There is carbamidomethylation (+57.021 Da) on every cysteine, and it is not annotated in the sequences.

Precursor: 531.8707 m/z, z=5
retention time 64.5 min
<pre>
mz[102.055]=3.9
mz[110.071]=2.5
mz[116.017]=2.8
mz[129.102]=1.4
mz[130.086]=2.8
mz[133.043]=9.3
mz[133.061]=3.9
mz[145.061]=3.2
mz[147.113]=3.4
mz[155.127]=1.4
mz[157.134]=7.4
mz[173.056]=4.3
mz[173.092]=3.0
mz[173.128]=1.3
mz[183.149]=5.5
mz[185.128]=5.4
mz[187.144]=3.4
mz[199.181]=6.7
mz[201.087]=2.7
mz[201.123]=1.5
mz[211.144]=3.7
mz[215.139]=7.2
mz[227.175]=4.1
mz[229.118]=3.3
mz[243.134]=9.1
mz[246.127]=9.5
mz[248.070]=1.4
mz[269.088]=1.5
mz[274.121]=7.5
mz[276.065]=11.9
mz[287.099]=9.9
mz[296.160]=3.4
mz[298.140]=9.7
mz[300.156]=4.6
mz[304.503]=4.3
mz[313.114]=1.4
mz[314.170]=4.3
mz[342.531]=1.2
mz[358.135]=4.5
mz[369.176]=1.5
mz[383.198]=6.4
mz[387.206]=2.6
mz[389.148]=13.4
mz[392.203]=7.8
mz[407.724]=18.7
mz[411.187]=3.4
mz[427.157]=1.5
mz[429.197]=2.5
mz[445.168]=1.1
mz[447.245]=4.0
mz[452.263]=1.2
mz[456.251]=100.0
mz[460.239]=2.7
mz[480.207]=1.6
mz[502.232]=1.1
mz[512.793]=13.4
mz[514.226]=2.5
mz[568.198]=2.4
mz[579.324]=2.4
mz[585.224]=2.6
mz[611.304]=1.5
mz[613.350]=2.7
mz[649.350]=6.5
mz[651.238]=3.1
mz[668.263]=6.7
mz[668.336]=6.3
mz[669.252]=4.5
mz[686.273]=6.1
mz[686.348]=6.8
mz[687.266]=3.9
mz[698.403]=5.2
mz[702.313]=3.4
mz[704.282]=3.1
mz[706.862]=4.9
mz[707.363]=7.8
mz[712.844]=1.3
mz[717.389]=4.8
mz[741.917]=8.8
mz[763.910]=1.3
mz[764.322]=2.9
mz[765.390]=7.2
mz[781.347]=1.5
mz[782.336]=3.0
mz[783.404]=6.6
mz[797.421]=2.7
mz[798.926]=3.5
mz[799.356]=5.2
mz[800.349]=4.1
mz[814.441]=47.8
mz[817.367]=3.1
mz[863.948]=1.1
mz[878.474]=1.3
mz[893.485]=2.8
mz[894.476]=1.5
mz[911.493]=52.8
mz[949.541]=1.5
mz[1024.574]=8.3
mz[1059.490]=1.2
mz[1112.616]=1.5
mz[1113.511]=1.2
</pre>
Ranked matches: {"DGNASGTTLLEALDCILPPTRPTDK": "99%"}
Calculated mass: 2654.3221 Da
Error: -1.9 ppm
Observed mass: 2654.317 Da
Annotated peaks:
y1 147.113
y4 460.239
y6 717.389
y7 814.441
y7++ 407.724
y8 911.493
y8++ 456.251
y8+++ 304.503
y9 1024.574
y9++ 512.793
y11++ 649.350
y12++ 706.862
y14++ 798.926
b2 173.056
b3 287.099
b4 358.135
b5 445.168
b8 704.282
b9 817.367
b11 1059.490
y1-H2O 129.102
y1-NH3 130.086
y3-H2O++ 173.092
y7-NH3 797.421
y8-H2O 893.485
y8-H2O++ 447.245
b3-H2O 269.088
b5-H2O 427.157
b7-H2O 585.224
b8-H2O 686.273
b9-H2O 799.356
b9-NH3 800.349
b12-NH3 1113.511
a2 145.061
AL-CO internal 157.134
LP-CO internal 183.149
AL internal 185.128
TL-CO internal 187.144
LL-CO internal 199.181
EA internal 201.087
LD-CO internal 201.123
LP internal 211.144
TL internal 215.139
LL internal 227.175
LD internal 229.118
LE internal 243.134
CI-CO internal 246.127
DC-CO internal 248.070
CI internal 274.121
DC internal 276.065
PPT internal 296.160
ALD internal 300.156
LEA internal 314.170
CIL internal 387.206
LDC internal 389.148
EALD internal 429.197
PPTR internal 452.263
LDCI internal 502.232
PTRPTD internal 668.336
imm(E) 102.055
imm(C(cam)) 133.043
y12++ 13C 707.363

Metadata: The origin of the sample is Homo sapiens. Sample details: strain: HEK293; material: cells; extract: total proteome; method: SILAC labelling; fraction: 03. Proteins were proteolysed with trypsin. Fragmentation type: HCD.